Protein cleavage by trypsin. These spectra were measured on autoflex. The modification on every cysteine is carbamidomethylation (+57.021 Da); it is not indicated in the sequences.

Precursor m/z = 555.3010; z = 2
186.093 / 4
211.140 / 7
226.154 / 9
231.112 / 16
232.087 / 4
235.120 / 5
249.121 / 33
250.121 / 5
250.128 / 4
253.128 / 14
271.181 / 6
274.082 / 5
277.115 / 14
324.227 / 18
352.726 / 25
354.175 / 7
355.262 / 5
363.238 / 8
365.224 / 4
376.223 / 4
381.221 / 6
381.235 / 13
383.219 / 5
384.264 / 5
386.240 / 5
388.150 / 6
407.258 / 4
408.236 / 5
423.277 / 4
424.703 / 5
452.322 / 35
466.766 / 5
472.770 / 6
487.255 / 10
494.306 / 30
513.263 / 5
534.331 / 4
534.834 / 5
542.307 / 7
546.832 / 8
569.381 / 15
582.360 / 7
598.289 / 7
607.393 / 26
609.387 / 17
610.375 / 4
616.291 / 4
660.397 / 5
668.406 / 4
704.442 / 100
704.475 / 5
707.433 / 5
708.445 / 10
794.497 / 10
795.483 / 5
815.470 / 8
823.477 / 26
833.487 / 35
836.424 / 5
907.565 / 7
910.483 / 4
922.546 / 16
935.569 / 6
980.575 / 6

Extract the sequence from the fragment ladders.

The precursor at m/z 555.3010 with charge 2+ has a neutral mass of 1108.587 Da.

y series | from C-terminus | start H2O + H+ (19.018):
y2 253.128: +234.110 = perhaps A + Y, or F + S, or H + P (order unknown)
y3 381.221: +128.093 = K
y4 494.306: +113.085 = L/I
y5 607.393: +113.087 = L/I
y6 704.442: +97.049 = P
y7 833.487: +129.045 = E
y8 980.575: +147.088 = F
MH+ - last y ion: 129.02 = E

b ions, from the N-terminus, starting at a proton (1.007):
b2 277.115: +276.108 = perhaps E + F (order unknown)
b(n) 616.291: +339.176 = a gap that this step does not resolve

These steps get as far as EFEPLLK<gap 234.110>, leaving the gaps open. Each L may be isoleucine.

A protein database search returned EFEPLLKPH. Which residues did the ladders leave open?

234.110: PH, 234.112 by calculation
Peptide mass: 1108.592 Da (calculated).

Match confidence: 99%
Fragment assignments: {"226.154": "internal KP", "235.120": "y2-H2O", "249.121": "a2", "253.128": "y2", "277.115": "b2", "324.227": "internal PLL", "352.726": "y6²⁺", "381.221": "y3", "388.150": "b3-H2O", "408.236": "y7-H2O²⁺", "452.322": "internal PLLK", "487.255": "internal FEPL", "494.306": "y4", "598.289": "b5-H2O", "607.393": "y5", "616.291": "b5", "704.442": "y6", "815.470": "y7-H2O", "833.487": "y7", "980.575": "y8"}